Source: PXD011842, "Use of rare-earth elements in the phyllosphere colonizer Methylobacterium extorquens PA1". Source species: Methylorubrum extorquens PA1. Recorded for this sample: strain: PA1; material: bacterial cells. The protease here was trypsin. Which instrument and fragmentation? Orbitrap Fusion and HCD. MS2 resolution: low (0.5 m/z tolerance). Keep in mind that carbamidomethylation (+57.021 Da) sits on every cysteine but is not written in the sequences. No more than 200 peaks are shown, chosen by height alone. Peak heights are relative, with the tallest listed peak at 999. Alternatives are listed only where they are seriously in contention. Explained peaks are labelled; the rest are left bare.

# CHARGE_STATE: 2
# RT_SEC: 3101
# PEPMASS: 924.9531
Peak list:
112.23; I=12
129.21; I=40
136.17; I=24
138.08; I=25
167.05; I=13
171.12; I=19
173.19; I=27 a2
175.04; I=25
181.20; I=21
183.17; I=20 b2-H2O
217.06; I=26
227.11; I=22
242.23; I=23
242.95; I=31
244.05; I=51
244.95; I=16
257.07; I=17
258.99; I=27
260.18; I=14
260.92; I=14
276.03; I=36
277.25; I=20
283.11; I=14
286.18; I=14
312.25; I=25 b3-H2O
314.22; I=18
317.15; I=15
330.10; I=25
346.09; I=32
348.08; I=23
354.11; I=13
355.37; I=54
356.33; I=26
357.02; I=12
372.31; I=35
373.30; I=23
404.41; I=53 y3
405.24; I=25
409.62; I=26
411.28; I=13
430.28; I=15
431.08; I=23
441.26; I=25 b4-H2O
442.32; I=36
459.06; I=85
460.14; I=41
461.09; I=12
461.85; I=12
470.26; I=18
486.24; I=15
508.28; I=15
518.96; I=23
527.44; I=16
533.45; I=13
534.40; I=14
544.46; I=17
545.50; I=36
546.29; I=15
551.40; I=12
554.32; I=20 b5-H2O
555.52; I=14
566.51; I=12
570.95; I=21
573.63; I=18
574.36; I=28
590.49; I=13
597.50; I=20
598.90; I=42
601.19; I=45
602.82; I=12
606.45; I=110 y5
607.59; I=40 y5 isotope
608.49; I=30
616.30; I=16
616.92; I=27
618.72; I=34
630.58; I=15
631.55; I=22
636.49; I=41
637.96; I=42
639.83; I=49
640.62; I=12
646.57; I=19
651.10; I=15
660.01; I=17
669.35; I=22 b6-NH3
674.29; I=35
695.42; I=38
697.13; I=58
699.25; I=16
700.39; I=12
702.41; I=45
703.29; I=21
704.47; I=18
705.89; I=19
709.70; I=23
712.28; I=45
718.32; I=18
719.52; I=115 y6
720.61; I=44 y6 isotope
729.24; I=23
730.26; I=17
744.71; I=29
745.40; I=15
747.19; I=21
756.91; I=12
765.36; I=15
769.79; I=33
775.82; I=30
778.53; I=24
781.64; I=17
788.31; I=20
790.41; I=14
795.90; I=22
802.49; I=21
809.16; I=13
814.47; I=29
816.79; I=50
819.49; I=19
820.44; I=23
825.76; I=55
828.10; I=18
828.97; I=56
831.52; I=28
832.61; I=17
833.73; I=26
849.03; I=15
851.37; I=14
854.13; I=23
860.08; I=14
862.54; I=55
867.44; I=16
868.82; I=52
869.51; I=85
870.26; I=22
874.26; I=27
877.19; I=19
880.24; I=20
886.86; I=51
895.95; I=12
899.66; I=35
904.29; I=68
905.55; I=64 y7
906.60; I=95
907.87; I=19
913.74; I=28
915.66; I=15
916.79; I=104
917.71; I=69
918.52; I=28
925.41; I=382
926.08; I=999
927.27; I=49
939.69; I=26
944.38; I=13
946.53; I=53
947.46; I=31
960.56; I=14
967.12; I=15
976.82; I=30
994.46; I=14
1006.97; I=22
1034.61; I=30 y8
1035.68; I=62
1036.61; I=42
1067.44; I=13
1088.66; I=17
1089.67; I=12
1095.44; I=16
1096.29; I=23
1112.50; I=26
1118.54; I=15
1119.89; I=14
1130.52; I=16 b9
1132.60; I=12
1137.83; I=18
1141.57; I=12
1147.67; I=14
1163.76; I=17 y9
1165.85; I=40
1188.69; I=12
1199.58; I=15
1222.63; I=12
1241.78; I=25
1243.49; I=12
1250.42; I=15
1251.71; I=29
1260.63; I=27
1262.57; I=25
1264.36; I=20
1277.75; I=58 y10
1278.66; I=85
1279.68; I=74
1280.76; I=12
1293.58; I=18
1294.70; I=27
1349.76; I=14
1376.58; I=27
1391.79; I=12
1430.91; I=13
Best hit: ISEEINEEWISDKTR
Estimated probability: 99%
Mods: none; Molecular formula: C79H125N21O30; Precursor mass error: +0.8 ppm; Backbone bonds with an ion: 7 of 14; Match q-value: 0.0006; Precursor neutral mass: 1847.892 Da